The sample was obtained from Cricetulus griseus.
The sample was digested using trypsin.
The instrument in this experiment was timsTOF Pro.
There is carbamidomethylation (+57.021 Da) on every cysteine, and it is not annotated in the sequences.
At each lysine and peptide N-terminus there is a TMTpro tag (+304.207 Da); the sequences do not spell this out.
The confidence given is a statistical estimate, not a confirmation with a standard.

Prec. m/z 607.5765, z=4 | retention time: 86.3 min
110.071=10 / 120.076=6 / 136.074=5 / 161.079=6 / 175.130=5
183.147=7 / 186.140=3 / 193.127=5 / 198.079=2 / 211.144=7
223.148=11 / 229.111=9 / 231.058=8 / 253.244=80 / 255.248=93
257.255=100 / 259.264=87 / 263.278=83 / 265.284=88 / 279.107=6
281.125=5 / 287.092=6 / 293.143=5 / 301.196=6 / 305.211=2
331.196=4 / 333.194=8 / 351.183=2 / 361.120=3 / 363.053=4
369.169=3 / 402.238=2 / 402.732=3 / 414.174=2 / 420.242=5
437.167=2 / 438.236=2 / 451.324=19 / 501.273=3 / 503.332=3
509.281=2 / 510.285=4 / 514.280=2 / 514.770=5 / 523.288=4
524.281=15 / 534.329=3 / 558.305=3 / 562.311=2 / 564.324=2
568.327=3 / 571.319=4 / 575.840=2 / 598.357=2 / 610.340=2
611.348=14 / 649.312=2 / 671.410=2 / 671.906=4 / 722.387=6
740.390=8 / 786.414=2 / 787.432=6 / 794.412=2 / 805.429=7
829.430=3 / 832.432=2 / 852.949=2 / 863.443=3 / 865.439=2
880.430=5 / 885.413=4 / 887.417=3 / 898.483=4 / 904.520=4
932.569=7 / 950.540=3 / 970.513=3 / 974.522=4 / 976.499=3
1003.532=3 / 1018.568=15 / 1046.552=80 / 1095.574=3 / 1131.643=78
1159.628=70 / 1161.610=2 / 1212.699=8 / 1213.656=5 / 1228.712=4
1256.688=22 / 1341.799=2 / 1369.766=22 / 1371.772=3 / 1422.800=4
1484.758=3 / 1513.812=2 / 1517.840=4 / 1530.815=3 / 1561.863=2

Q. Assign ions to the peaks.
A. 451.324: y1, 611.348: y2, 740.390: y3, 420.242: b1, 402.732: b4^2, 1046.552: b6, 1159.628: b7, 1256.688: b8, 1369.766: b9, 722.387: y3-18, 787.432: b4-17, 514.770: b6-18^2, 571.319: b7-18^2, 1131.643: a7, 305.211: intact tag

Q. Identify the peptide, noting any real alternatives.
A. DRVEQNLPLCGTECK [probable]

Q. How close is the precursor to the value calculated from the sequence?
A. Calculated m/z 607.5709 implies an error of +9.3 ppm.

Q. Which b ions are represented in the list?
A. b1, b4, b6, b7, b8 and b9.

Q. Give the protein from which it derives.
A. Protein AAR2 homolog (Aar2, G3GXV6), residues 172 to 186.